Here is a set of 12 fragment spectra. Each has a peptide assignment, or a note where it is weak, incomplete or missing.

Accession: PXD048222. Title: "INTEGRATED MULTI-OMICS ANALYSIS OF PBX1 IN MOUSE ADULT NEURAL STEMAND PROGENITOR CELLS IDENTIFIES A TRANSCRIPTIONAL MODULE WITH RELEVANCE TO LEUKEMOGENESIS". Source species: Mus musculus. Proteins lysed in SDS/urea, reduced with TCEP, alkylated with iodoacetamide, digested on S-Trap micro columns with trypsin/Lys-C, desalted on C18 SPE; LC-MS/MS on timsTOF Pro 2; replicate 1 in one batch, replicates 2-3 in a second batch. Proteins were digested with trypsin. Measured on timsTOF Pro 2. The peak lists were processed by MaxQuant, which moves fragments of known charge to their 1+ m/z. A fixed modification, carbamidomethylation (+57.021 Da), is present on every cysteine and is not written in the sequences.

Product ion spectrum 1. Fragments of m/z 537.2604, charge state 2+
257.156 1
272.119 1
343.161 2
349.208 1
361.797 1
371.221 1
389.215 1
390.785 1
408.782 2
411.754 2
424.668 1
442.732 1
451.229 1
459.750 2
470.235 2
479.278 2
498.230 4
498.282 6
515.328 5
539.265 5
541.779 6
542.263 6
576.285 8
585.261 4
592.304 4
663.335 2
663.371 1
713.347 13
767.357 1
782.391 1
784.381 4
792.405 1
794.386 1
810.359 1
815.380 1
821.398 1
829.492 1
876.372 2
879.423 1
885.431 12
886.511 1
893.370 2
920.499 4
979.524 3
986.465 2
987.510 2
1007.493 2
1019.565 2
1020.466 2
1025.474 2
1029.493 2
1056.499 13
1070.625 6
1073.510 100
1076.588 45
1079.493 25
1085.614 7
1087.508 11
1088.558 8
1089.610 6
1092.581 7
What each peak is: 1073.51: precursor, 713.35: y5, 885.43: y7, 576.29: y4, 585.26: b6, 498.23: b5, 784.38: y6, 343.16: b4-18, 470.24: a5, 767.36: y6-17
Putative peptide: STTAHSWQR [90%]
Calculated mass: 1072.5050 Da; Error: +1.2 ppm; Backbone bonds with an ion: 5 of 8; Taxon: Mus musculus; Measured neutral mass: 1072.506 Da

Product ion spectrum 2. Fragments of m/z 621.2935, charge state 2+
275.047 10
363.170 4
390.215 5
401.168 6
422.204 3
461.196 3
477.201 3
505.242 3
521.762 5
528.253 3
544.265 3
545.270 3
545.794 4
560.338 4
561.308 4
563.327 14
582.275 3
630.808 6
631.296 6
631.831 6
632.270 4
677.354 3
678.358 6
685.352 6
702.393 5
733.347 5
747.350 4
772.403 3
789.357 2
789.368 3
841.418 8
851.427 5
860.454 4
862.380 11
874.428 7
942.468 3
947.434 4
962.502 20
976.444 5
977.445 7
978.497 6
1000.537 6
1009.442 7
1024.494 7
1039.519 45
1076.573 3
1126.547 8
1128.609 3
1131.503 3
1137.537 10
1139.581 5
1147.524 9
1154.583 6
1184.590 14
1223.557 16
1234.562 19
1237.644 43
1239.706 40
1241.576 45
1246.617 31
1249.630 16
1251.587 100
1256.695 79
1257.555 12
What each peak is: 1039.52: y8, 1241.58: precursor, 563.33: y4, 841.42: y6, 1126.55: y9, 401.17: b4, 678.36: y5, 942.47: y7
Putative peptide: DSPTYDPYKR [90%]
Calculated mass: 1240.5724 Da; Error: +0.0 ppm; Backbone bonds with an ion: 6 of 9; Taxon: Mus musculus; Measured neutral mass: 1240.572 Da

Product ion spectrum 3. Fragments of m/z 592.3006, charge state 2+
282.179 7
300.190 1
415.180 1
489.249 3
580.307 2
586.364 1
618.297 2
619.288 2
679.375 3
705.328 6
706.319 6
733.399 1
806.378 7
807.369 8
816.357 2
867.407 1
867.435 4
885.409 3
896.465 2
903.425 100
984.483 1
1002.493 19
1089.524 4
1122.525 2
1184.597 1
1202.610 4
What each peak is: 896.47: y7, 733.40: y6, 586.36: y5
Putative peptide: GMVYM(ox)VQALR [90%]
Calculated mass: 1182.5889 Da; Error: -1.9 ppm; Backbone bonds with an ion: 3 of 9; Taxon: Mus musculus; Measured neutral mass: 1182.587 Da

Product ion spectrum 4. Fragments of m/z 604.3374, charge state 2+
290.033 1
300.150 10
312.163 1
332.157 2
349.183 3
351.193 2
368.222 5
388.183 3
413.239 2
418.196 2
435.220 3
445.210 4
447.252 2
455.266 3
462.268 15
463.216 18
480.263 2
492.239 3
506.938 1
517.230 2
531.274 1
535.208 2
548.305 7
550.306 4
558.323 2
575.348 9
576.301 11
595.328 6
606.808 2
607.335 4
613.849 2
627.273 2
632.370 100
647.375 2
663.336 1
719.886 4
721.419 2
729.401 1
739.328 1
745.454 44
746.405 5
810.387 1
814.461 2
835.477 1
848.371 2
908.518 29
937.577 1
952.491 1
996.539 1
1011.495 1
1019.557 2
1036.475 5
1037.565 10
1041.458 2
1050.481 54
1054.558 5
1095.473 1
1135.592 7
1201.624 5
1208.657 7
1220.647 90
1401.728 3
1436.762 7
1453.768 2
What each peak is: 632.37: y5, 745.45: y6, 908.52: y7, 463.22: b4, 576.30: b5, 548.31: a5, 595.33: precursor-18(2+), 445.21: b4-18, 435.22: a4
Putative peptide: GELYLRDITK [80%] / something else [20%]
Measured neutral mass: 1206.660 Da

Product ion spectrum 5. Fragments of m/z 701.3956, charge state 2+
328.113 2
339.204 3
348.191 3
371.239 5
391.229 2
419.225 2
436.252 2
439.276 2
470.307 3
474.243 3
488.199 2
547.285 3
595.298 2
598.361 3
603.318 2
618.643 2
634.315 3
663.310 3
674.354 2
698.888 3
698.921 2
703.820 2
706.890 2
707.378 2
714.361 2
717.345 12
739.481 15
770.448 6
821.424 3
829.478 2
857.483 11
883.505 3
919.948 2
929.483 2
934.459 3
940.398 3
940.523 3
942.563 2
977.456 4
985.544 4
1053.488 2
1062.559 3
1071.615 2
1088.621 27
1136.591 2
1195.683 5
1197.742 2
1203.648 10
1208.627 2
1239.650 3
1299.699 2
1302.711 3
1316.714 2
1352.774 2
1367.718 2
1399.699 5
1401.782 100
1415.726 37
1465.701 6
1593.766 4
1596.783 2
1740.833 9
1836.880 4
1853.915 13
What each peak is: 1401.78: precursor, 1088.62: y10, 739.48: y7, 1203.65: y11, 1302.71: y12, 663.31: b6
Putative peptide: VVDPDHPLAALVR [90%]
Calculated mass: 1400.7776 Da; Error: -0.7 ppm; Backbone bonds with an ion: 4 of 12; Taxon: Mus musculus; Measured neutral mass: 1400.777 Da

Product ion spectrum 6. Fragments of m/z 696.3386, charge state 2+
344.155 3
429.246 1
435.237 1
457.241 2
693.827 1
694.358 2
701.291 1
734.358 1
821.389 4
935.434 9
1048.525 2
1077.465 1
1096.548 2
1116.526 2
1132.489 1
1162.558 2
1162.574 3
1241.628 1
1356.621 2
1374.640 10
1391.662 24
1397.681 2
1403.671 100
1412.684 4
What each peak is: 1391.66: precursor, 935.43: y8, 821.39: y7, 344.16: b3, 457.24: b4, 1162.56: y10, 1048.53: y9, 734.36: y6, 429.25: a4, 435.24: y3
Putative peptide: TQNINSNANM(ox)LR [90%]
Calculated mass: 1390.6623 Da; Error: +0.2 ppm; Backbone bonds with an ion: 6 of 11; Taxon: Mus musculus; Measured neutral mass: 1390.663 Da

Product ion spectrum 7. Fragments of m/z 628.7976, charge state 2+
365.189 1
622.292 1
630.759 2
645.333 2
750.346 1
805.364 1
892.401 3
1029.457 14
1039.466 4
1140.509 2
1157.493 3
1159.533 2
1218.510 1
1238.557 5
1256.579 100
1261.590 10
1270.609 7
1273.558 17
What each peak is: 1256.58: precursor, 1029.46: y8, 1157.49: y9, 892.40: y7, 1140.51: y9-17, 645.33: y5, 805.36: y6, 365.19: b3
Putative peptide: VQHSCPICQK [90%]
Calculated mass: 1255.5802 Da; Error: +0.4 ppm; Backbone bonds with an ion: 5 of 9; Measured neutral mass: 1255.581 Da

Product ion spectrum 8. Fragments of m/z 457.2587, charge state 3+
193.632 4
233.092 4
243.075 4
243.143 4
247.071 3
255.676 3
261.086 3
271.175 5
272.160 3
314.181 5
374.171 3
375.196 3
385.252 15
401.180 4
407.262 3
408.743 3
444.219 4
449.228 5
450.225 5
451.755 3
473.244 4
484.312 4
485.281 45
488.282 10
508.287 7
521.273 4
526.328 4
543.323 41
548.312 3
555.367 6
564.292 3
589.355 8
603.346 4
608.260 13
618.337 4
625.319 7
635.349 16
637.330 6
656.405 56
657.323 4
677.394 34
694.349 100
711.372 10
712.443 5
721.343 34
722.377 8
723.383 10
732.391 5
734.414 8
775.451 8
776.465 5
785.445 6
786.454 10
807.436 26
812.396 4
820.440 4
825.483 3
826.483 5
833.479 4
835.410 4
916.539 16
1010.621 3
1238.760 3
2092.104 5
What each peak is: 485.28: y5, 826.48: y8, 712.44: y7, 473.24: b4, 243.14: y5(2+), 247.07: b2, 1010.62: y10
Putative peptide: DMLLANKVPAAAR [90%]
Calculated mass: 1368.7548 Da; Error: -0.4 ppm; Backbone bonds with an ion: 6 of 12; Taxon: Mus musculus; Measured neutral mass: 1368.754 Da

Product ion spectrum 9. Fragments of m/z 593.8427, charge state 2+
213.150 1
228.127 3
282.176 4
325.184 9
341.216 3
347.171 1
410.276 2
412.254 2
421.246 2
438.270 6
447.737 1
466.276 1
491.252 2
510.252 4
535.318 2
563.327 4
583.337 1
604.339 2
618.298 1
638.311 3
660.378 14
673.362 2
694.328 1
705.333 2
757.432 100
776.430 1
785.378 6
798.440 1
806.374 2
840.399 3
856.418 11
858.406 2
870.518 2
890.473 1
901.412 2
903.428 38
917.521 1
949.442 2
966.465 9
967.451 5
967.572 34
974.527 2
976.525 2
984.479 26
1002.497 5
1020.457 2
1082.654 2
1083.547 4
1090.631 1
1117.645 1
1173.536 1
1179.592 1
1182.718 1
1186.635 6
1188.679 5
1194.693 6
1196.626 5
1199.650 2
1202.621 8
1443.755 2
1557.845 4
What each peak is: 974.53: y9, 491.25: y4, 604.34: y5, 583.34: b6
Putative peptide: VLADALLTQSR [90%]
Calculated mass: 1185.6717 Da; Error: -0.7 ppm; Backbone bonds with an ion: 3 of 10; Taxon: Mus musculus; Measured neutral mass: 1185.671 Da

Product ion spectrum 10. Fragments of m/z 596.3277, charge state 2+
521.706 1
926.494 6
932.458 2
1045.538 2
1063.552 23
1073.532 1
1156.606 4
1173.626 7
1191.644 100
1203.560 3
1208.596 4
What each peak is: 1191.64: precursor, 1063.55: y9, 926.49: y8, 932.46: b8, 1045.54: b9
Putative peptide: KHGLTHEELK [90%]
Calculated mass: 1190.6408 Da; Error: +0.1 ppm; Backbone bonds with an ion: 4 of 9; Taxon: Mus musculus; Measured neutral mass: 1190.641 Da

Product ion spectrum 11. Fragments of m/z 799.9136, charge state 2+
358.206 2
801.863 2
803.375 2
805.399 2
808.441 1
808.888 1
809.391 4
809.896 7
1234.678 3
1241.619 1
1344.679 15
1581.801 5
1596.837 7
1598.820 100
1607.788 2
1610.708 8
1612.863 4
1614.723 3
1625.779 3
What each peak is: 1598.82: precursor, 358.21: y3, 1241.62: b11
Putative peptide: KPNVCEEVLATPNK [60%] / something else [40%]
Measured neutral mass: 1597.813 Da

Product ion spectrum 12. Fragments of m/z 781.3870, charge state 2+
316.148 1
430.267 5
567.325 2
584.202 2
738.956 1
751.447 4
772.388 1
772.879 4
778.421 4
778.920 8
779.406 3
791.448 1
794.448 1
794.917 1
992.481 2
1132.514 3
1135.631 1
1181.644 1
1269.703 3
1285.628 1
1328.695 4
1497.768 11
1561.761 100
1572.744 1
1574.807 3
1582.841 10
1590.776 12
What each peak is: 1561.76: precursor, 430.27: y4, 751.45: y7, 772.88: precursor-17(2+), 1132.51: b10, 567.33: y5, 584.20: b5, 772.39: precursor-18(2+)
Putative peptide: SM(ox)FSDQVLAHPSVK [90%]
Calculated mass: 1560.7606 Da; Error: -0.8 ppm; Backbone bonds with an ion: 4 of 13; Taxon: Mus musculus; Measured neutral mass: 1560.759 Da